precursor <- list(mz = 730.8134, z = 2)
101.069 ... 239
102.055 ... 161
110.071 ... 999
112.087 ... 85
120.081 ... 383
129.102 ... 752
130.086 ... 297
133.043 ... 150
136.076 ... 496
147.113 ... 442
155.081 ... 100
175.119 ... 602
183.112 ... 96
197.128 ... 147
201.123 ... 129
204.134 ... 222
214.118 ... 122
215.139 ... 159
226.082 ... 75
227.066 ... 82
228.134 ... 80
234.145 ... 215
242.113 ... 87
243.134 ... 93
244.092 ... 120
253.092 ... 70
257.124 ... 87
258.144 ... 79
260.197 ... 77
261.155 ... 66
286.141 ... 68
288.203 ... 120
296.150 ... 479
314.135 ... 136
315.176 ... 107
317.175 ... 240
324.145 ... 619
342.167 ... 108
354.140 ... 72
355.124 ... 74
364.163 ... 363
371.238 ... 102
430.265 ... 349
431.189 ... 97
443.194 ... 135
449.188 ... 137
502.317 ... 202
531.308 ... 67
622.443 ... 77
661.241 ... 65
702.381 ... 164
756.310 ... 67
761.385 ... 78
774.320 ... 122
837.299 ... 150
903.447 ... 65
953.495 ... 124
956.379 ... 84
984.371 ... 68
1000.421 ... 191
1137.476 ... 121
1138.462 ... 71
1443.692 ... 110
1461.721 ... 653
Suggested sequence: HWHSEC(+57.02)FLC(+57.02)GK
Reliability: 99%
Not ruled out: none found
Mods: carbamidomethylation on C6 and carbamidomethylation on C9
Chemical formula: C64H89N19O17S2
Calculated mass: 1459.6125 Da
Matched intensity: 46%
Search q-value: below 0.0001
Stretches of unproven order: H1-W2, S4-C6
Marked peaks:
y1+: 147.113
y2+: 204.134
y3+: 364.163
y8+: 1000.421
y9+: 1137.476
b2+: 324.145
b6+: 837.299
b7+: 984.371
y1-H2O+: 129.102
y1-NH3+: 130.086
b3-H2O+: 443.194
a2+: 296.150
a7+: 956.379
HSE internal: 354.140
Imm-E: 102.055
Imm-H: 110.071
Imm-F: 120.081
Imm-C(cam): 133.043

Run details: Organism: Schistosoma mansoni. Sample details: material: male posterior third (back end); time: adult, 45 days after mouse infection; sex: male. Proteolytic enzyme: trypsin.